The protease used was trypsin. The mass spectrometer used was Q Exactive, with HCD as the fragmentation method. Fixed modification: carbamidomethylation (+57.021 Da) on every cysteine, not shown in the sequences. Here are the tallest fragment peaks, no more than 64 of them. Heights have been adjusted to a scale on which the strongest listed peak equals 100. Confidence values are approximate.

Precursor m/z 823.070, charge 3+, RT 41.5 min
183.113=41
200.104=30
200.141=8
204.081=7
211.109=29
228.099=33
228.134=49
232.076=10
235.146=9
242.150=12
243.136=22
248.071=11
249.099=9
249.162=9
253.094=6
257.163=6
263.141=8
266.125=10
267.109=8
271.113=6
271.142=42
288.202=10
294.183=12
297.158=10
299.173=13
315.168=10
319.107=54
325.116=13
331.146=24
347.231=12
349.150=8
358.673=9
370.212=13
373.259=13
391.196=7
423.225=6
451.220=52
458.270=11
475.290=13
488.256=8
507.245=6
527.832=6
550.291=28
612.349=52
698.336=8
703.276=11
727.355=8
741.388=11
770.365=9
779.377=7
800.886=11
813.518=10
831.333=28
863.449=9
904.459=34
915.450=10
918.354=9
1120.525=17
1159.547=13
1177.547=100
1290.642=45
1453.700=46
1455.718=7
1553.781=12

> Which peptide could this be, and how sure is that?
{"LNSCAVAAQVYIGSEYEHQSIK": 0.99}

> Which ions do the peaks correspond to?
347.231: y3
475.290: y4
612.349: y5
741.388: y6
904.459: y7
1120.525: y9
1453.700: y12
727.355: y12++
228.134: b2
315.168: b3
915.450: b9
1290.642: b12
458.270: y4-NH3
211.109: b2-NH3
297.158: b3-H2O
698.336: b7-H2O
770.365: b8-NH3
1159.547: b11-H2O
200.141: a2
200.104: AQ internal
204.081: CA-CO internal
232.076: CA internal
235.146: VY-CO internal
242.150: AVA internal
248.071: SC internal
249.099: EH-H2O internal
263.141: VY internal
266.125: HQ internal
267.109: EH internal
271.142: AAQ internal
299.173: AQV internal
319.107: SCA internal
331.146: CAV internal
370.212: VAAQ internal
391.196: QVY internal

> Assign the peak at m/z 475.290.
Assignment for m/z 475.290: y4, i.e. the last 4 residues (QSIK), charge 1+.

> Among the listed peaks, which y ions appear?
y3, y4, y5, y6, y7, y9 and y12.

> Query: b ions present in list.
b2, b3, b9 and b12.